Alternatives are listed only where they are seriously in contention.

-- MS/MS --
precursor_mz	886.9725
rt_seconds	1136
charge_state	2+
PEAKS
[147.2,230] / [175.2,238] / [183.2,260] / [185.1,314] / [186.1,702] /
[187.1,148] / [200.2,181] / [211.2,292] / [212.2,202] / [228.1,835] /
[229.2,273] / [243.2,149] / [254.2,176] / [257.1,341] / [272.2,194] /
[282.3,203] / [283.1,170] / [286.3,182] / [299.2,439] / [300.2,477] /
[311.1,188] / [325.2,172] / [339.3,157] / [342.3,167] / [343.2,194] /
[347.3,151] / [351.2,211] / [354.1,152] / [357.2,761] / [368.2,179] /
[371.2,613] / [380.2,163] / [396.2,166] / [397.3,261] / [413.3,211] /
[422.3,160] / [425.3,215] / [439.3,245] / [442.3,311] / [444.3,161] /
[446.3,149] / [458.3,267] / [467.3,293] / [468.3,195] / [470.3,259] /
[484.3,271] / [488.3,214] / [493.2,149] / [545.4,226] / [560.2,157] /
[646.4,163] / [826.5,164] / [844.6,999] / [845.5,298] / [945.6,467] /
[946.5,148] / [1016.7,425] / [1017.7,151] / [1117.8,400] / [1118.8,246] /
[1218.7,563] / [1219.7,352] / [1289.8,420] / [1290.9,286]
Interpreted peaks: {"147.2": "y1", "200.2": "a2", "211.2": "b2-NH3", "228.1": "b2", "243.2": "y2-NH3", "282.3": "b3-NH3", "299.2": "b3", "339.3": "y3-H2O", "357.2": "y3", "396.2": "b4-NH3", "413.3": "b4", "458.3": "y4", "467.3": "b5-NH3", "484.3": "b5", "545.4": "y5", "646.4": "y6", "826.5": "y8-H2O", "844.6": "y8", "845.5": "y8 isotope", "945.6": "y9", "946.5": "y9 isotope", "1016.7": "y10", "1017.7": "y10 isotope", "1117.8": "y11", "1118.8": "y11 isotope", "1218.7": "y12", "1219.7": "y12 isotope", "1289.8": "y13", "1290.9": "y13 isotope"}
Ranking:
  INANAATTATPTTSTPIK (99%)
Modifications: none | Formula: C75H129N21O28 | Theoretical neutral mass: 1771.9316 Da | Explained intensity: 54% | Bonds covered: 14 of 17 | Protein match: Uncharacterized protein LOC551432 isoform X1 (LOC551432, A0A7M7M0T7) | Position in protein: 442-459

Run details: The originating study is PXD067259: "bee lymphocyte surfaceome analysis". The sample originates from Apis mellifera. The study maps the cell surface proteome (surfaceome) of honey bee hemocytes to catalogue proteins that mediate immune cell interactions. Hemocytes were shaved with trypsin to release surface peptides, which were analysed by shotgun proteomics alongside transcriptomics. Sample conditions: material: hemocytes; extract: cell-surface tryptic shaving peptides. The protease here was trypsin. The peptide ions were fragmented by HCD; the mass spectrometer was Orbitrap Exploris 240. Expect fragment mass errors of up to 0.5 m/z.